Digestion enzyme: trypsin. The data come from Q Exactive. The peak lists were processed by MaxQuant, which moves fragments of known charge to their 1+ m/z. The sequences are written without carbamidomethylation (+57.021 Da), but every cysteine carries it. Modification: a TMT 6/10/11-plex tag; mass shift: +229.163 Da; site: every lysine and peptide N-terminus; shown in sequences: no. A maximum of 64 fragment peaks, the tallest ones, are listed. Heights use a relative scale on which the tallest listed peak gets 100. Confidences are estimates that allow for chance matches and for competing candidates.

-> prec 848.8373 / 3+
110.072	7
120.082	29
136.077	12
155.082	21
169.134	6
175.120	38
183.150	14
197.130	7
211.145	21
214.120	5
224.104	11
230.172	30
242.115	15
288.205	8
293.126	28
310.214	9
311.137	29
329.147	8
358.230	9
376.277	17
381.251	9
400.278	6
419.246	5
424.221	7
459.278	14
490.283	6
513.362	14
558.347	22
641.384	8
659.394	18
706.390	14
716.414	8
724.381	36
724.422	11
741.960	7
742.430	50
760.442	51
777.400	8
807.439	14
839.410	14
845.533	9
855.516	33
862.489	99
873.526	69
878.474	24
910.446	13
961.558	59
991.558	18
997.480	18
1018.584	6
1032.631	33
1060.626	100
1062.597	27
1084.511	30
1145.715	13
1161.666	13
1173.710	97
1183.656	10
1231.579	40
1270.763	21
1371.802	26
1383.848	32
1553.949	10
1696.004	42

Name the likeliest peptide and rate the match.
KCDVVLPLVAIATPATYVR 99%

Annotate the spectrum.
Imm-Y = 136.077, y1 = 175.120, internal LP-CO = 183.150, internal LP = 211.145, tag ion = 230.172, internal VLP = 310.214, internal PLVA = 381.251, y6 = 706.390, b9++ = 741.960, y7 = 807.439, b3 = 862.489, y8 = 878.474, b4 = 961.558, y9 = 991.558, a5 = 1032.631, b5 = 1060.626, y10 = 1062.597, a6 = 1145.715, y11 = 1161.666, b6 = 1173.710, b7 = 1270.763, y13 = 1371.802, b8 = 1383.848, b10 = 1553.949

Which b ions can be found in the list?
b3, b4, b5, b6, b7, b8, b9 and b10.

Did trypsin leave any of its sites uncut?
1 in total, after K1.